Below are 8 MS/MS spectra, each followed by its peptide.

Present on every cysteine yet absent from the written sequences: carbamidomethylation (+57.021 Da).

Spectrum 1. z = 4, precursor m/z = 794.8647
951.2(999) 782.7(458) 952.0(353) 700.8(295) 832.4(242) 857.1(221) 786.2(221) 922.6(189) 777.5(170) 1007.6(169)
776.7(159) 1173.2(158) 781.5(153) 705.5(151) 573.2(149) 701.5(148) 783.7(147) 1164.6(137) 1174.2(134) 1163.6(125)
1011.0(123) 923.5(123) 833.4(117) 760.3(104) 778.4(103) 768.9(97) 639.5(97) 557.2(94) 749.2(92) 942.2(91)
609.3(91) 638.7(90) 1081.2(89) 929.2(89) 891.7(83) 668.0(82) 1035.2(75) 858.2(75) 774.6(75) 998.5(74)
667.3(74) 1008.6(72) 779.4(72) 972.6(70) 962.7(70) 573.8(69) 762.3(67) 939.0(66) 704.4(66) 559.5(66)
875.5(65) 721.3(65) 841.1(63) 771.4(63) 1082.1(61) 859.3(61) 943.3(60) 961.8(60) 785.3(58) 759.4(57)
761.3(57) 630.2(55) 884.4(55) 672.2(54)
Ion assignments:
557.2,b5
704.4,b6
705.5,y12++
771.4,y6
782.7,y21+++
832.4,b7
833.4,b7 isotope
841.1,b15++
857.1,y15++
884.4,b16++
922.6,y16++
929.2,b8
951.2,y17++
1007.6,y18++
1081.2,y19++
1163.6,b10
1173.2,y21++
Candidates, best first: {"CPEAVFQPSFLGMESSGIHETTYNSIM(+15.99)K": "90%"}
Mods: oxidation on M27; Mass error: -0.1 ppm

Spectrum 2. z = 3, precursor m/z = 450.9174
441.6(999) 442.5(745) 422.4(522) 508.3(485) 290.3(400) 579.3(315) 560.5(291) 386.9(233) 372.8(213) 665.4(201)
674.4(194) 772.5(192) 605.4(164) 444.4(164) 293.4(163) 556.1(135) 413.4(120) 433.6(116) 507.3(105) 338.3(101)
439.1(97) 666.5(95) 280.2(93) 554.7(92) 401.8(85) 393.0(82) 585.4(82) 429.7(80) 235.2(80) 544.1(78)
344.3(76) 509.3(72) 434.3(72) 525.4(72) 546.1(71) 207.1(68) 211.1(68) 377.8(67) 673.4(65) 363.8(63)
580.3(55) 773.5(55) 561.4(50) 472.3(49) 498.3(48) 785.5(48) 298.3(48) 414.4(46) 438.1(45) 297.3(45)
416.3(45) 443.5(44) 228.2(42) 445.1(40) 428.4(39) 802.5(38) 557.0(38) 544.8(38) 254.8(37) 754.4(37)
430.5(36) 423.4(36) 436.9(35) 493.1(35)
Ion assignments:
290.3,y5++
338.3,y2
386.9,b8++
413.4,b9-H2O++
422.4,b9++
507.3,b11++
508.3,y4
509.3,y4 isotope
579.3,y5
580.3,y5 isotope
673.4,b7
772.5,b8
773.5,b8 isotope
Candidates, best first: {"KTIASDGVAGLYR": "98%"}
Mods: none; Mass error: +0.0 ppm

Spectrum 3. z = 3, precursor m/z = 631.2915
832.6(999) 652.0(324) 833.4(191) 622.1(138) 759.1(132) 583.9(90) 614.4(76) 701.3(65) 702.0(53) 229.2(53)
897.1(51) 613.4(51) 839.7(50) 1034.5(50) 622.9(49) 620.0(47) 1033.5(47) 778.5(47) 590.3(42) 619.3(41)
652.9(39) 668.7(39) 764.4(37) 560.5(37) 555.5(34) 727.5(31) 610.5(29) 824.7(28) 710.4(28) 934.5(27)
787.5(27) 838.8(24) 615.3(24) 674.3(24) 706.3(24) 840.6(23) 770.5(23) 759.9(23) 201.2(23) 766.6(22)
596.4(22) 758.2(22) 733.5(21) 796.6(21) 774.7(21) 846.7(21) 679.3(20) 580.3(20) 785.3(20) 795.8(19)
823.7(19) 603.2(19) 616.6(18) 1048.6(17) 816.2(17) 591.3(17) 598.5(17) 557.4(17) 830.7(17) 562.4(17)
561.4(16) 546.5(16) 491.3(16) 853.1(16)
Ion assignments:
201.2,a2
229.2,b2
590.3,b5
591.3,b5 isotope
613.4,y4
652.0,y11++
759.1,y13++
832.6,y14++
897.1,y15++
Candidates, best first: {"VEFDVPIGIHGDCYDR": "99%"}
Mods: only the fixed ones; Mass error: -2.3 ppm

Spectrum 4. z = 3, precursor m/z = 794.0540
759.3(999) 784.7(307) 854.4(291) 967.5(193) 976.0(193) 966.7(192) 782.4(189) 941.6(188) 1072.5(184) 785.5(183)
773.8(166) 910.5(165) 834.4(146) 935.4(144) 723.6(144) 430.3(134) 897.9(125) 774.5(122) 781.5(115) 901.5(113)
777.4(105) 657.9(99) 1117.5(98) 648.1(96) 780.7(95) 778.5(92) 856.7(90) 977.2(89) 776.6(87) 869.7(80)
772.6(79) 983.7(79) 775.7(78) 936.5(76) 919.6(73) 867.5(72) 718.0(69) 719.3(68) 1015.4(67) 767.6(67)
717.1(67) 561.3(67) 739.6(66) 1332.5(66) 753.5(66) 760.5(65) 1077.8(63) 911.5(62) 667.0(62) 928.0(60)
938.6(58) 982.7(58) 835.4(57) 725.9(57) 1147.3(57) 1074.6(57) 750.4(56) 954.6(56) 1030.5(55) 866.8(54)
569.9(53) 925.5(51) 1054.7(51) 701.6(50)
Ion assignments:
430.3,y4
561.3,y5
657.9,b12-H2O++
667.0,b12++
723.6,b13++
759.3,y7-H2O
773.8,b14++
777.4,y7
834.4,y8
835.4,y8 isotope
901.5,b17-H2O++
910.5,b17++
928.0,y17++
935.4,y9
936.5,y9 isotope
1030.5,y10-H2O
1117.5,b21++
1332.5,b12
Candidates, best first: {"IIEGITTCDESLITGESMPVSK": "90%"}
Mods: only the fixed ones; Mass error: -6.2 ppm

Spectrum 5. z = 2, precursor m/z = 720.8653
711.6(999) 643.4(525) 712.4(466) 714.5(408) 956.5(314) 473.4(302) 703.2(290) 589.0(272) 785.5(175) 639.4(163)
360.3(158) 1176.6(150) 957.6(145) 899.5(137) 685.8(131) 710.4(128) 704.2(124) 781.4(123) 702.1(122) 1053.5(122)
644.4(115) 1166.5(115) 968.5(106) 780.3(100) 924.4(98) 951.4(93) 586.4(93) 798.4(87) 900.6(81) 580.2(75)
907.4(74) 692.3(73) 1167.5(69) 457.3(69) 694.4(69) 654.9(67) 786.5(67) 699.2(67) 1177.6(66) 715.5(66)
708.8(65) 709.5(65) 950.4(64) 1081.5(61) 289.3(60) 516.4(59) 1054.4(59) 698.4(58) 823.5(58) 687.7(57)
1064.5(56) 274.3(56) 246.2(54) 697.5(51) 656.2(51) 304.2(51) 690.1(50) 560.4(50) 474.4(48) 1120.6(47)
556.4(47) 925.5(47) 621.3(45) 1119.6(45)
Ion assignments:
289.3,y2
304.2,b3-H2O
360.3,y3
457.3,a4
473.4,y4
474.4,y4 isotope
560.4,y11++
586.4,y5
589.0,y12++
639.4,y13++
643.4,y6
644.4,y6 isotope
656.2,b6
697.5,y7-NH3
710.4,b7-NH3
711.6,p-H2O++
714.5,y7
715.5,y7 isotope
780.3,b8-H2O
781.4,b8-NH3
785.5,y8
786.5,y8 isotope
798.4,b8
899.5,y9
900.6,y9 isotope
950.4,b10-H2O
951.4,b10-NH3
956.5,y10
957.6,y10 isotope
968.5,b10
1064.5,b11-NH3
1081.5,b11
1119.6,y11
1176.6,y12
1177.6,y12 isotope
Candidates, best first: {"YTGYGNAAGLLANR": "99%"}
Mods: none; Mass error: +0.2 ppm

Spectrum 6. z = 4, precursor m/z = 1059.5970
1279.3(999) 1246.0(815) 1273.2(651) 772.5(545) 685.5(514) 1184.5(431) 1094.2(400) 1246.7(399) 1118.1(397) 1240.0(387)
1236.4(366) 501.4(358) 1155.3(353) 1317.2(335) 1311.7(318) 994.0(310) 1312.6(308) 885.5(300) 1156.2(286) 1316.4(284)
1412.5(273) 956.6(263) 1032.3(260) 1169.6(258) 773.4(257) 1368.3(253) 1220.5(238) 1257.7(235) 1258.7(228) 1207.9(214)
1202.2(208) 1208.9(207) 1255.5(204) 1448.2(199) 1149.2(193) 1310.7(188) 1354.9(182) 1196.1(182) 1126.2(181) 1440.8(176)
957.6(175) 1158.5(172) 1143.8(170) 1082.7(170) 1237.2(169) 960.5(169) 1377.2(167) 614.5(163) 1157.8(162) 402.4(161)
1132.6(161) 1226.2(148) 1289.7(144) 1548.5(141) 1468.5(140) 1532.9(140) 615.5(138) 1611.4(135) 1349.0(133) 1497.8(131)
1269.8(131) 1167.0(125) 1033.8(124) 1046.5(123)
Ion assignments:
402.4,y3
501.4,y4
614.5,y5
685.5,y6
772.5,y7
773.4,y7 isotope
885.5,y8
956.6,y9
957.6,y9 isotope
994.0,b28+++
1032.3,b29+++ or y29-H2O+++
1094.2,b31+++
1155.3,b33+++
1184.5,b34+++
1226.2,b23++
1236.4,y35+++
1246.0,b36+++
1257.7,y12
1258.7,y12 isotope
1279.3,y24++
1317.2,y37+++
1440.8,b27++
1532.9,b15-H2O
Candidates, best first: {"ISSIQSIIPALEIANQAHKPLLIIAEDVDGEALSALVLNR": "90%"}
Mods: none; Mass error: +0.3 ppm

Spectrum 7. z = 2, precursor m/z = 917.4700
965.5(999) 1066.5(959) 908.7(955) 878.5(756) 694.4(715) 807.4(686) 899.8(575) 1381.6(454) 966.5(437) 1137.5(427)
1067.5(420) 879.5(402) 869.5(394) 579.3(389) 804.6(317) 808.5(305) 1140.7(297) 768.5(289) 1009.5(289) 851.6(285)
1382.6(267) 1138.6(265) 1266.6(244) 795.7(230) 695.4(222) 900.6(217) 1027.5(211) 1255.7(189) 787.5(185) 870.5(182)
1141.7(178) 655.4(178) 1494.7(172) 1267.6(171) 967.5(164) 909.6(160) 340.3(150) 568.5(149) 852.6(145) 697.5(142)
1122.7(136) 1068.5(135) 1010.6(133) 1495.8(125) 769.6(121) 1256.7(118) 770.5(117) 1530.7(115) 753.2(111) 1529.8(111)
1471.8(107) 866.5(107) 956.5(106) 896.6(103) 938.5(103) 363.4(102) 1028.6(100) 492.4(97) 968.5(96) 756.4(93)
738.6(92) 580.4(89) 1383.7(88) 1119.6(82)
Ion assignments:
340.3,b3
363.4,y3
492.4,y4
568.5,b5
579.3,y5
580.4,y5 isotope
694.4,y6
695.4,y6 isotope
697.5,b6
768.5,b7
769.6,b7 isotope
804.6,y15++
807.4,y7
808.5,y7 isotope
851.6,b8-H2O
852.6,b8-H2O isotope
869.5,b8
870.5,b8 isotope
878.5,y8
879.5,y8 isotope
908.7,p-H2O++
938.5,b9-H2O
956.5,b9
965.5,y9
966.5,y9 isotope
1009.5,b10-H2O
1010.6,b10-H2O isotope
1027.5,b10
1028.6,b10 isotope
1066.5,y10
1067.5,y10 isotope
1122.7,b11-H2O
1137.5,y11
1138.6,y11 isotope
1140.7,b11
1141.7,b11 isotope
1255.7,b12
1256.7,b12 isotope
1266.6,y12
1267.6,y12 isotope
1381.6,y13
1382.6,y13 isotope
1471.8,b14
1494.7,y14
1495.8,y14 isotope
Candidates, best first: {"ILLLDEATSALDSESEK": "99%"}
Mods: none; Mass error: -0.0 ppm

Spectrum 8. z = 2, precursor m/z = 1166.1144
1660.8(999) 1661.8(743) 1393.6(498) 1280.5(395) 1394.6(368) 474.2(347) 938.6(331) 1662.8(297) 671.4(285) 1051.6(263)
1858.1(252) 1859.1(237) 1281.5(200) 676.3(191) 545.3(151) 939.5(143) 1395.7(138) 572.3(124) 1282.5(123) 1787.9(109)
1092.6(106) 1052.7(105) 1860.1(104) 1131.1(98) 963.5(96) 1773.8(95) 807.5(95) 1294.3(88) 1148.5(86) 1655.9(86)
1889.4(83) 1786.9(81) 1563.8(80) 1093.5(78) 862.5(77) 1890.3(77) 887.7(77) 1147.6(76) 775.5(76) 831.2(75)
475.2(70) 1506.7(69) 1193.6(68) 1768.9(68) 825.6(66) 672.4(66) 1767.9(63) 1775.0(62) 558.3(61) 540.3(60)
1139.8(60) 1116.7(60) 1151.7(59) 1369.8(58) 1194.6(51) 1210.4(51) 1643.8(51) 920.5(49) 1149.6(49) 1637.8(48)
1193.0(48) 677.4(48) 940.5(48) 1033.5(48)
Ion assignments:
474.2,y4
475.2,y4 isotope
540.3,b5-H2O
545.3,y5
558.3,b5
671.4,b6
672.4,b6 isotope
676.3,y6
677.4,y6 isotope
775.5,y7
807.5,b8-H2O
825.6,b8
831.2,y16++
862.5,y8
887.7,y17++
920.5,b9-H2O
938.6,b9
939.5,b9 isotope
963.5,y9
1033.5,b10-H2O
1051.6,b10
1052.7,b10 isotope
1092.6,y10
1093.5,y10 isotope
1193.6,y11
1194.6,y11 isotope
1280.5,y12
1281.5,y12 isotope
1393.6,y13
1394.6,y13 isotope
1506.7,y14
1563.8,y15
1637.8,b16-H2O
1643.8,y16-NH3
1655.9,b16
1660.8,y16
1661.8,y16 isotope
1773.8,y17
1775.0,y17 isotope
1786.9,b17
1787.9,b17 isotope
1858.1,b18
1859.1,b18 isotope
Candidates, best first: {"MVLVDLPGIISTETSVMAPETK": "99%"}
Mods: none; Mass error: +1.3 ppm

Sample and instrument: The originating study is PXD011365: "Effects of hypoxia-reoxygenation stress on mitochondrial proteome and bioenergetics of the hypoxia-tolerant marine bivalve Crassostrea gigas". Origin (species): Magallana gigas. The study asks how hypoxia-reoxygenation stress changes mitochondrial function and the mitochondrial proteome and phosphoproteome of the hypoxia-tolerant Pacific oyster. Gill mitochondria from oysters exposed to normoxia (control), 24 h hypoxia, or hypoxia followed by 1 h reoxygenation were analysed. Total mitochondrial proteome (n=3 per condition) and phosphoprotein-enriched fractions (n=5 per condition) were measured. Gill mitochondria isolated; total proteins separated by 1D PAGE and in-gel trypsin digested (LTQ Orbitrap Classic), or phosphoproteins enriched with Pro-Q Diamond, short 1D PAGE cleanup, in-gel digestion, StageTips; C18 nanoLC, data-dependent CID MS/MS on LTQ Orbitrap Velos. The peptides come from proteins digested with trypsin. Fragments were measured at unit resolution, so match them within 0.5 m/z.